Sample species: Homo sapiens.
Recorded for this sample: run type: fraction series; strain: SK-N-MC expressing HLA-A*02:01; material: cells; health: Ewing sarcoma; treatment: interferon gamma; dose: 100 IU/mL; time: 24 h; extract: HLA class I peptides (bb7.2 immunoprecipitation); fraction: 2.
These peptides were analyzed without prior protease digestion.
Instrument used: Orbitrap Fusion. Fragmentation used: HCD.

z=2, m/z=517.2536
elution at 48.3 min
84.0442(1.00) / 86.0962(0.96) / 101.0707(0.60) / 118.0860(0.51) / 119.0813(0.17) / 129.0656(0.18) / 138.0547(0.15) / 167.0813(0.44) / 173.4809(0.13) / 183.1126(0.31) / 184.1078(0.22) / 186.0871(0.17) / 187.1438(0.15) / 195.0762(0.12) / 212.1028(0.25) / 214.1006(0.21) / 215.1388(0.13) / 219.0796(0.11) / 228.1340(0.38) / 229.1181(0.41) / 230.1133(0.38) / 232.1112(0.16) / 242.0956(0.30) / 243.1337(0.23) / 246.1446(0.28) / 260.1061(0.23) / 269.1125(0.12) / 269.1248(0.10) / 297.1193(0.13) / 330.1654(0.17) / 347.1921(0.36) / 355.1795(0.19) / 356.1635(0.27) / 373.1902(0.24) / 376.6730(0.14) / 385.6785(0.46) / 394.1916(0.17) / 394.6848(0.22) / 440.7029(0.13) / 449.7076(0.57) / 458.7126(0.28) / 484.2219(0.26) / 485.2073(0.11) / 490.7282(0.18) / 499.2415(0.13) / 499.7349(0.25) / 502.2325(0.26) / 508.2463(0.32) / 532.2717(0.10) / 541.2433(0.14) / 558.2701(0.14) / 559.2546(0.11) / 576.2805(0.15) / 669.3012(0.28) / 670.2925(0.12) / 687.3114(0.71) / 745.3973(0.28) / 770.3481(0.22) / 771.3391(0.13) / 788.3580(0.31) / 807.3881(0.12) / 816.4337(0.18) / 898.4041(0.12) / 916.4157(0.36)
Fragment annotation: 118.0860 [y1], 246.1446 [y2], 347.1921 [y3], 532.2717 [y5], 260.1061 [b2], 373.1902 [b3], 502.2325 [b4], 559.2546 [b5], 687.3114 [b6], 788.3580 [b7], 916.4157 [b8], 228.1340 [y2-18], 229.1181 [y2-17], 330.1654 [y3-17], 242.0956 [b2-18], 355.1795 [b3-18], 356.1635 [b3-17], 484.2219 [b4-18], 485.2073 [b4-17], 541.2433 [b5-18], 669.3012 [b6-18], 670.2925 [b6-17], 770.3481 [b7-18], 771.3391 [b7-17], 898.4041 [b8-18], 101.0707 [a1], 232.1112 [a2], 508.2463 [p-18^2+], 186.0871 [int GQ], 212.1028 [int QT-18], 215.1388 [int LE-28], 230.1133 [int QT], 243.1337 [int LE], 84.0442 [imm E-18], 86.0962 [imm L/I]
Match: QMLEGQTQV (confident)
Modified residues: none
Chemical formula: C42H72N12O16S
Error: +1.6 ppm
Intensity explained: 65%
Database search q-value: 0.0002
Protein match: Protein dpy-30 homolog (DPY30, Q9C005)
Position in protein: 5-13
Protein's organism: Homo sapiens
Order not fixed by the main ion series: Q1-M2